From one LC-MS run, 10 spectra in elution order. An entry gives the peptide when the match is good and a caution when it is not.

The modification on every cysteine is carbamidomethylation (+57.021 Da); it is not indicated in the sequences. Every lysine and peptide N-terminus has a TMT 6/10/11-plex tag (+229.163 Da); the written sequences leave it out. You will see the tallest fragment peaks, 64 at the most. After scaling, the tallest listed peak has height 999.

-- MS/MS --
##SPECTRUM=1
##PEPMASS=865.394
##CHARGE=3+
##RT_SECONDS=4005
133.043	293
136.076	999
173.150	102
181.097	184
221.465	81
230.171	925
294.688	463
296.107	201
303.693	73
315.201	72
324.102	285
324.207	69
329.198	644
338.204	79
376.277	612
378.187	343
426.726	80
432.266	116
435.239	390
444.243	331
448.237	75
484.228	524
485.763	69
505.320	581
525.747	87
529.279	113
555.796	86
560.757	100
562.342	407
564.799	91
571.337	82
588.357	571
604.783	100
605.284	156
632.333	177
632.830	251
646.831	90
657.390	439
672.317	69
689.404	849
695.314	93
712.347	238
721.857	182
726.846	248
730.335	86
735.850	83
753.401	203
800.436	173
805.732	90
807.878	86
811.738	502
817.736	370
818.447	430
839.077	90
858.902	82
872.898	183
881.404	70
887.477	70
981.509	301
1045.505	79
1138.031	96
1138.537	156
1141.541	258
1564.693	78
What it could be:
- TTRS[Phospho]PDTSAYCYETM[Oxidation]EK (confidence 99%)
Monoisotopic mass: 2593.1483 Da | Observed mass: 2593.160 Da
Ions assigned:
imm C(cam) 133.043
imm Y 136.076
whole tag 230.171
b3(2+) 294.688
int. YC-CO 296.107
int. YC 324.102
b4-H3PO4(2+) 329.198
y1 376.277
b4(2+) 378.187
b2 432.266
b6-H3PO4(2+) 435.239
b6(2+) 484.228
b7-H3PO4(2+) 485.763
y2 505.320
b7-H2O(2+) 525.747
b8-H3PO4(2+) 529.279
b9-H3PO4(2+) 564.799
b3-NH3 571.337
y3-CH4SO 588.357
b9-H2O(2+) 604.783
b4-H3PO4 657.390
y4-CH4SO 689.404
b10(2+) 695.314
y4 753.401
b12-H3PO4(2+) 807.878
y5-CH4SO 818.447
y6-CH4SO 981.509
y6 1045.505
y7-CH4SO 1141.541

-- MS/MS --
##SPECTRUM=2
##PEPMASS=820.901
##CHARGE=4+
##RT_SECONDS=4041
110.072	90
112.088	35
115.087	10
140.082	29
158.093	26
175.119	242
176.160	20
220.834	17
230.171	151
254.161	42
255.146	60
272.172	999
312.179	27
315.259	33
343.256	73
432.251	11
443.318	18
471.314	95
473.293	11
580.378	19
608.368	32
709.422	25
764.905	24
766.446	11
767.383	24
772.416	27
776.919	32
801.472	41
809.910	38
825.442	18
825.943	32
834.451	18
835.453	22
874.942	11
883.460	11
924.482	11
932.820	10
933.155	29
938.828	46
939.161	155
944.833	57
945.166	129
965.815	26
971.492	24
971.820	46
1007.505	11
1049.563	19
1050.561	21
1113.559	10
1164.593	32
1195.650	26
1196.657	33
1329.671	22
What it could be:
- LQHTGPADDGATRS[Phospho]PSIDS[Phospho]IQKDPR (confidence 40%)
- LQHTGPADDGATRS[Phospho]PS[Phospho]IDSIQKDPR (confidence 30%)
- LQHTGPADDGAT[Phospho]RS[Phospho]PSIDSIQKDPR (confidence 5%)
- LQHTGPADDGAT[Phospho]RSPSIDS[Phospho]IQKDPR (confidence 5%)
Observed mass: 3279.575 Da
Ions assigned (top candidate):
imm H 110.072
imm R-NH3 112.088
y1-NH3 158.093
y1 175.119
whole tag 230.171
y2-H2O 254.161
y2-NH3 255.146
y2 272.172
a1 315.259
b1 343.256
b6(2+) 432.251
a2 443.318
b2 471.314
int. KD 473.293
a3 580.378
b3 608.368
b4 709.422
b5 766.446
b14-H3PO4(2+) 809.910
b8 1049.563
b8 isotope 1050.561
b9 1164.593

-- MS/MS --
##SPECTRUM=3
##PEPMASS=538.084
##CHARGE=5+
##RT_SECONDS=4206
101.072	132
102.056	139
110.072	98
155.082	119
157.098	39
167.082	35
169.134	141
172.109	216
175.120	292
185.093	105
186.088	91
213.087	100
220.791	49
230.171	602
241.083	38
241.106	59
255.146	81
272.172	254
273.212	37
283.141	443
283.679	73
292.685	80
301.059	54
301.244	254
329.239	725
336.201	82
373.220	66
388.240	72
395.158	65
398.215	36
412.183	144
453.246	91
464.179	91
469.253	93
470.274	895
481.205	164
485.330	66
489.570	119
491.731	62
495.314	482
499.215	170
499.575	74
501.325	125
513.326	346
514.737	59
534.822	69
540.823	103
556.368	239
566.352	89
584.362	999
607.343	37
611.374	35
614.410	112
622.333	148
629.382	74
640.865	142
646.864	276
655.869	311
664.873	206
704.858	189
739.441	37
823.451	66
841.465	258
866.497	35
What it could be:
- VPSAPGQESPVPDTKST[Phospho]PPTR (confidence 50%)
- VPSAPGQESPVPDT[Phospho]KSTPPTR (confidence 20%)
- VPSAPGQESPVPDTKS[Phospho]TPPTR (confidence 15%)
Observed mass: 2685.384 Da
Ions assigned (top candidate):
imm Q 101.072
imm E 102.056
int. PG 155.082
int. PS-CO 157.098
int. PS-H2O 167.082
y1 175.120
int. PS 185.093
int. GQ 186.088
int. PD 213.087
whole tag 230.171
int. PGQ 283.141
a1 301.244
b1 329.239
y3 373.220
int. PGQE 412.183
y4-NH3 453.246
y4 470.274
a3 485.330
b3-H2O 495.314
int. PGQES 499.215
b3 513.326
a4 556.368
b4-H2O 566.352
b4 584.362
y9-H3PO4(2+) 607.343
y10-H3PO4(2+) 655.869
y10(2+) 704.858
b7 866.497

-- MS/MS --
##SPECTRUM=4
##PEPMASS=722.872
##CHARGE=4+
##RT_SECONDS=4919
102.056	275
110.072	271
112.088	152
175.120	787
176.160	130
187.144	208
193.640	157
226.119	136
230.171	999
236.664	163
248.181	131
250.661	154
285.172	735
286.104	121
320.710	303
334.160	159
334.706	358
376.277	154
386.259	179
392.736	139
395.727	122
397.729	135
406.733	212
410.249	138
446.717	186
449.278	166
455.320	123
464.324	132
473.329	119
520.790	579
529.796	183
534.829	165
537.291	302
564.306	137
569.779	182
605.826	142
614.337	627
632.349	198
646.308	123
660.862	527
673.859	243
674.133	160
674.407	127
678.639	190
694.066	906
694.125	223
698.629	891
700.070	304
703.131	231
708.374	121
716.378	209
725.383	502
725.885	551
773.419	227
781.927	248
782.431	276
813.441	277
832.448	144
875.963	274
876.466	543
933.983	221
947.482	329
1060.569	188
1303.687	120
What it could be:
- RNS[Phospho]VGSLDSTIEGSVISSPRPHQR (confidence 98%)
Monoisotopic mass: 2887.4504 Da | Observed mass: 2887.459 Da
Ions assigned:
imm E 102.056
imm H 110.072
imm R-NH3 112.088
y1 175.120
b1(2+) 193.640
whole tag 230.171
b2(2+) 250.661
b3-H3PO4(2+) 285.172
b3(2+) 334.160
b4-H3PO4(2+) 334.706
y6(2+) 395.727
b6-H3PO4(2+) 406.733
b6-H2O(2+) 446.717
b8-H3PO4(2+) 520.790
y4 537.291
b9-H3PO4(2+) 564.306
b8(2+) 569.779
y11(2+) 632.349
y12(2+) 660.862
y20(3+) 708.374
y13-H2O(2+) 716.378
y13(2+) 725.383
y13(2+) isotope 725.885
y6-NH3 773.419
y14(2+) 781.927
y14(2+) isotope 782.431
y15(2+) 832.448
y16(2+) 875.963
y16(2+) isotope 876.466
y8-NH3 947.482
y9-NH3 1060.569
y12-NH3 1303.687

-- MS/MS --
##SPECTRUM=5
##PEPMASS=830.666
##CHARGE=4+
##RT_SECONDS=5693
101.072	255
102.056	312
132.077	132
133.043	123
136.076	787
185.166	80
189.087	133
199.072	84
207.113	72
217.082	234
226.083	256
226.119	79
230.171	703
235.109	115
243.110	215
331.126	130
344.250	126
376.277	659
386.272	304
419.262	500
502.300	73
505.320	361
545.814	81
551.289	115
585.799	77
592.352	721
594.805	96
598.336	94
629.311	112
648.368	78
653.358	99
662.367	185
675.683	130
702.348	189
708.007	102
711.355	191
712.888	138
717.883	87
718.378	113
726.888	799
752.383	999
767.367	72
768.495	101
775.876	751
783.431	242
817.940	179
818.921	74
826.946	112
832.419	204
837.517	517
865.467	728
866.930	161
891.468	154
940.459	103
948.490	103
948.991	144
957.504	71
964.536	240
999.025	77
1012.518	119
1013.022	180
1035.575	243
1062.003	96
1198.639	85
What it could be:
- RPVSVS[Phospho]PSSSQEISENQYAVICSEK (confidence 98%)
Monoisotopic mass: 3318.6209 Da | Observed mass: 3318.635 Da
Ions assigned:
imm Q 101.072
imm E 102.056
imm C(cam) 133.043
imm Y 136.076
int. SE-CO 189.087
int. SE-H2O 199.072
int. YA-CO 207.113
int. SE 217.082
whole tag 230.171
int. YA 235.109
int. NQ 243.110
int. SEN 331.126
y1 376.277
b1 386.272
b6-H3PO4(2+) 419.262
y2 505.320
b8-H2O(2+) 551.289
y3 592.352
b9-H2O(2+) 594.805
b10-H3PO4(2+) 598.336
b11-H3PO4(2+) 662.367
b11-H2O(2+) 702.348
b11(2+) 711.355
b12-H3PO4(2+) 726.888
y4 752.383
b12-NH3(2+) 767.367
b5 768.495
b12(2+) 775.876
b13-H3PO4(2+) 783.431
b14-H3PO4(2+) 826.946
b13(2+) 832.419
b6-H3PO4 837.517
y5 865.467
b14-H2O(2+) 866.930
b15-H3PO4(2+) 891.468
b15(2+) 940.459
b16-H3PO4(2+) 948.490
b16-H3PO4(2+) isotope 948.991
y6 964.536
b17-H3PO4(2+) 1012.518
b17-H3PO4(2+) isotope 1013.022
y7 1035.575
y8 1198.639

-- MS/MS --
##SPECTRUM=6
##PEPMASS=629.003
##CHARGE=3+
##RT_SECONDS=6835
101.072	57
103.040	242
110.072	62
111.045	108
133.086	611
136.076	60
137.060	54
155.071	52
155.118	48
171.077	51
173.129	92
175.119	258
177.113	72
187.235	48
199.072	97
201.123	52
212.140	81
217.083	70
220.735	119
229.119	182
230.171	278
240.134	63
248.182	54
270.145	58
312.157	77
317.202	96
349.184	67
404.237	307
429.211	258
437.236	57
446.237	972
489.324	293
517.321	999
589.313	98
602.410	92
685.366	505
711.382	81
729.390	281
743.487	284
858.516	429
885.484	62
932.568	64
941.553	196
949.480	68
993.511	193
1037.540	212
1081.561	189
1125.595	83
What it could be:
- SSLLLDTVTS[Phospho]IPSSR (confidence 50%)
- SSLLLDTVT[Phospho]SIPSSR (confidence 45%)
Observed mass: 1883.987 Da
Ions assigned (top candidate):
int. SL-CO 173.129
y1 175.119
int. DT-H2O 199.072
int. SL 201.123
int. DT 217.083
int. LD 229.119
whole tag 230.171
b1 317.202
y3 349.184
b2 404.237
y4-NH3 429.211
y4 446.237
a3 489.324
b3 517.321
y7-H3PO4 729.390
b5 743.487
b6 858.516
b7-H2O 941.553

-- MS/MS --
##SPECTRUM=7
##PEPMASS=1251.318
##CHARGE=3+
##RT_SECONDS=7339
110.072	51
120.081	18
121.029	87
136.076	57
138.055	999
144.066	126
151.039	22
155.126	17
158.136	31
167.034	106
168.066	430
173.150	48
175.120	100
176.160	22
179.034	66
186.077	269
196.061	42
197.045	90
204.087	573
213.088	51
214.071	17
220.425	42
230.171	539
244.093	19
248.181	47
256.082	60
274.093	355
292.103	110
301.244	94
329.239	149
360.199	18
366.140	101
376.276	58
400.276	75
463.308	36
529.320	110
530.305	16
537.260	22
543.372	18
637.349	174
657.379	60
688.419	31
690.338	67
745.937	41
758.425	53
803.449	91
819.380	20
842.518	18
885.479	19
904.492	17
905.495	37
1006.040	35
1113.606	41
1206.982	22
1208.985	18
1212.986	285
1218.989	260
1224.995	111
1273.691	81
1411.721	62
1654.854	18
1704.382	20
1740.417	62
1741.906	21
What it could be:
- VAEQTFIKDDYLETLSS[Phospho]PKECGLGQR (confidence 85%)
- VAEQTFIKDDYLETLS[Phospho]SPKECGLGQR (confidence 5%)
- VAEQTFIKDDYLET[Phospho]LSSPKECGLGQR (confidence 5%)
Monoisotopic mass: 3750.9148 Da | Observed mass: 3750.932 Da
Ions assigned (top candidate):
imm F 120.081
imm Y 136.076
y1 175.120
whole tag 230.171
a1 301.244
b1 329.239
y3 360.199
b2 400.276
b3 529.320
y5 530.305
y9(2+) 637.349
b4 657.379
b8(2+) 688.419
y6 690.338
b9(2+) 745.937
b5 758.425
b10(2+) 803.449
y7 819.380
b6 905.495
b13(2+) 1006.040
y9 1273.691
b25-H3PO4(2+) 1740.417

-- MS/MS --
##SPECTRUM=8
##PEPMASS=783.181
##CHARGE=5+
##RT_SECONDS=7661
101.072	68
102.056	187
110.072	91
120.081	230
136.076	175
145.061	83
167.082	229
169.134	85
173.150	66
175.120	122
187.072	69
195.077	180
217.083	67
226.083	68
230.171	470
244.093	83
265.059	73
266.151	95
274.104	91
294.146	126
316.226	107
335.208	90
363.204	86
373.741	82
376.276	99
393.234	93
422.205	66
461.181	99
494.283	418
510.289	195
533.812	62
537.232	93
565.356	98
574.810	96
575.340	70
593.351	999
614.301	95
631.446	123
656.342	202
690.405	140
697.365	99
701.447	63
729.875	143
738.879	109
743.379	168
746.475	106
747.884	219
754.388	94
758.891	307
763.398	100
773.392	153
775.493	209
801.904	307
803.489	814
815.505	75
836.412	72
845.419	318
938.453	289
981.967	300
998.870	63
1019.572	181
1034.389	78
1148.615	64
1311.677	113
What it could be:
- YTVPLPS[Phospho]PVQDSENLSGESGSFYEGTDDKVR (confidence 98%)
Monoisotopic mass: 3910.8556 Da | Observed mass: 3910.869 Da
Ions assigned:
imm Q 101.072
imm E 102.056
imm F 120.081
imm Y 136.076
int. SG 145.061
y1 175.120
int. GE 187.072
int. SE 217.083
whole tag 230.171
int. QD 244.093
int. PS[Phospho] 265.059
int. SGE 274.104
y3(2+) 316.226
y4(2+) 373.741
b1 393.234
int. PS[Phospho]PV 461.181
b2 494.283
y7(2+) 510.289
a3 565.356
y8(2+) 574.810
b3-H2O 575.340
b3 593.351
y3 631.446
y9(2+) 656.342
b4 690.405
y10(2+) 729.875
y4 746.475
y11(2+) 773.392
a5 775.493
y12(2+) 801.904
b5 803.489
y13-H2O(2+) 836.412
y13(2+) 845.419
y15(2+) 938.453
y16(2+) 981.967
y7 1019.572
y8 1148.615
y9 1311.677

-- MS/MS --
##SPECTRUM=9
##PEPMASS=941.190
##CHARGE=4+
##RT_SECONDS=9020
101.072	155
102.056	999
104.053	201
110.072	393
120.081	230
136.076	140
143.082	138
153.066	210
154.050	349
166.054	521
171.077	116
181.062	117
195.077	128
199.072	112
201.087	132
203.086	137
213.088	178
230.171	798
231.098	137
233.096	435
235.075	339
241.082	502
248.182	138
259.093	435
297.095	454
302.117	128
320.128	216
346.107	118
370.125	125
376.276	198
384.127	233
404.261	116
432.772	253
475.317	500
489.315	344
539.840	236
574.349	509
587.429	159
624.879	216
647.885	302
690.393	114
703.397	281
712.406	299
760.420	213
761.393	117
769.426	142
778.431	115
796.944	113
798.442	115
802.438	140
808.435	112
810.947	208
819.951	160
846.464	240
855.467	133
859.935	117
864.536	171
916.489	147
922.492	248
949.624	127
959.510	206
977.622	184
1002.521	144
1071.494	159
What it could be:
- KYGGITS[Phospho]FENTAIEVDREIAEEEEESMM[Oxidation] (confidence 90%)
- KYGGIT[Phospho]SFENTAIEVDREIAEEEEESMM[Oxidation] (confidence 10%)
Monoisotopic mass: 3760.7143 Da | Observed mass: 3760.731 Da
Ions assigned (top candidate):
imm E 102.056
imm M 104.053
imm F 120.081
imm Y 136.076
y1 166.054
whole tag 230.171
y2-CH4SO 233.096
y2 297.095
y3-CH4SO 320.128
y3 384.127
b3(2+) 404.261
b4(2+) 432.772
b5(2+) 489.315
b6(2+) 539.840
b7-H3PO4(2+) 574.349
b1 587.429
b8-H3PO4(2+) 647.885
b9-H3PO4(2+) 712.406
b9(2+) 761.393
b10-H3PO4(2+) 769.426
b11-H3PO4(2+) 819.951
b12-H3PO4(2+) 855.467
b11-H2O(2+) 859.935
b4 864.536
a5 949.624
b5 977.622

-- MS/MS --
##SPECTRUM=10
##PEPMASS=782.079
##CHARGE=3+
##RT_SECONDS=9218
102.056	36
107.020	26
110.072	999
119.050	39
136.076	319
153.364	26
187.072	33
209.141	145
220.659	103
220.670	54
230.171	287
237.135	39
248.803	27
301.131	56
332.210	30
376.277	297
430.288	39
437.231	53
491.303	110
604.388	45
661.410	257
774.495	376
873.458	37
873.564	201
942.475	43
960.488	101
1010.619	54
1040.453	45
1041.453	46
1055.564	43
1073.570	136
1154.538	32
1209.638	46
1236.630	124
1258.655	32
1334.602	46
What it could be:
- SLSTS[Phospho]GESLYHVLGLDK (confidence 35%)
- SLS[Phospho]TSGESLYHVLGLDK (confidence 35%)
- SLST[Phospho]SGESLYHVLGLDK (confidence 25%)
Observed mass: 2343.215 Da
Ions assigned (top candidate):
imm E 102.056
imm H 110.072
imm Y 136.076
int. GE 187.072
int. HV-CO 209.141
whole tag 230.171
int. HV 237.135
int. YH 301.131
y1 376.277
b2 430.288
y2 491.303
y3 604.388
y4 661.410
y5 774.495
b7-H3PO4 873.458
y6 873.564
b8-H3PO4 960.488
y7 1010.619
b8-H2O 1040.453
b8-H2O isotope 1041.453
b9-H3PO4 1073.570
b10-H3PO4 1236.630
b10 1334.602

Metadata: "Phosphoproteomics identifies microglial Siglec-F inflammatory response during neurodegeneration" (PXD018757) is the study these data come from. Source species: Mus musculus. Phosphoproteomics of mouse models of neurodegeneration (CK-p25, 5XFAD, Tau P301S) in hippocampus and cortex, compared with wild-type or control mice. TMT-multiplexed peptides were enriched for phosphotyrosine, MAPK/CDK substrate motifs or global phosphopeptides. Recorded for this sample: method: TMT labelled, phosphopeptide enrichment, LC-MS/MS. Digestion: trypsin. Method used for fragmentation: HCD.